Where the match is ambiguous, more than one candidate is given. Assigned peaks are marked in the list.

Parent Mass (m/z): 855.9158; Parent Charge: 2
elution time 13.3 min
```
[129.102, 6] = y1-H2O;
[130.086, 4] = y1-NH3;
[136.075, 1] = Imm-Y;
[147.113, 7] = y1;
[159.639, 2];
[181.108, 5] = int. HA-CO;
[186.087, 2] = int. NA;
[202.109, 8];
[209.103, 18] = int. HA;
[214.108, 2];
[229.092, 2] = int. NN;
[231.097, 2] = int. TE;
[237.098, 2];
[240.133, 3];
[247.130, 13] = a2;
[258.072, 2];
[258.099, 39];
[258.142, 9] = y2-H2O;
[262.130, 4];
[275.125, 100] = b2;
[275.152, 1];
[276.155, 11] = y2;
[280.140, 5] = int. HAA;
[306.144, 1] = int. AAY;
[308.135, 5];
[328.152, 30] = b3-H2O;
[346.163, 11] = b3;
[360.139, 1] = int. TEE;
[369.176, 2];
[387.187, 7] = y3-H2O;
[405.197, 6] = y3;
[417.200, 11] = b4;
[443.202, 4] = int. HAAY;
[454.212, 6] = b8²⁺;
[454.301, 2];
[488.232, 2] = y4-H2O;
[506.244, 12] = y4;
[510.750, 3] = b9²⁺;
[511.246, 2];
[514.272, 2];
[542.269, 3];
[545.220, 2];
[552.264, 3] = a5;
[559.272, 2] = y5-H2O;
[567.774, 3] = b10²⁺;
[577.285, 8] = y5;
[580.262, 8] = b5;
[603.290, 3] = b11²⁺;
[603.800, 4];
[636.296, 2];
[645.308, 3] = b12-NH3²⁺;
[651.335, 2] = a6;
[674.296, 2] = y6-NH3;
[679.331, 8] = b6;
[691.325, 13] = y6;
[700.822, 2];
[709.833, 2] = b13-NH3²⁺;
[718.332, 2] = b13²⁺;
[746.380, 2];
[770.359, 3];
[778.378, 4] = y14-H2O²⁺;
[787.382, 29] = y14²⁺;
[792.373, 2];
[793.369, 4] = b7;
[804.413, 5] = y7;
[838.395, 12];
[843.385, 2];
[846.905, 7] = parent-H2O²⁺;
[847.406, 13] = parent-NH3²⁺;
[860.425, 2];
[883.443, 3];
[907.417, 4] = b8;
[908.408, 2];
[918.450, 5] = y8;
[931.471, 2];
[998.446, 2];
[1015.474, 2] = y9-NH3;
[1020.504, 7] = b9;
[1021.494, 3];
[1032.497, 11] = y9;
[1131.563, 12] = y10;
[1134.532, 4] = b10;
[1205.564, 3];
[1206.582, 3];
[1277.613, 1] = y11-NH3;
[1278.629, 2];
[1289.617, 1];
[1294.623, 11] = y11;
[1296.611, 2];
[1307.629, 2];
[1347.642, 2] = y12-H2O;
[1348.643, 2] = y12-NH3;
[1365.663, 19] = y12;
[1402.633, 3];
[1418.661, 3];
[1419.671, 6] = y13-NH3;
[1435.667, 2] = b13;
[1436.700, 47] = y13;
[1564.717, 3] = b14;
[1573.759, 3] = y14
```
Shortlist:
1) HHAAYVNNLNATEEK, confident
Modifications: none
Chemical formula: C73H111N23O25
Calculated mass: 1709.8121 Da
Matched intensity: 80%
Cleavages seen: 14 of 14
From protein: Superoxide dismutase [Mn], mitochondrial (Sod2, P09671)
Protein positions: 54-68
Neutral mass: 1709.817 Da
Residues the ladder does not order: none

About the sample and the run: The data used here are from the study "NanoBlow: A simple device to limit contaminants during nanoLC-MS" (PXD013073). The sample was sourced from Mus musculus. Whole mouse brain lysed in SDC, reduced/alkylated, trypsin digested, HLB-SPE cleanup; Easy-nLC 1000 with 7 cm C18-AQ column, 12 or 120 min gradients, Q Exactive positive mode, top-15 DDA HCD. The sample: material: brain tryptic digest; dose: 500 ng peptide injected. Digested with trypsin. Instrument: Q Exactive; fragmentation: HCD.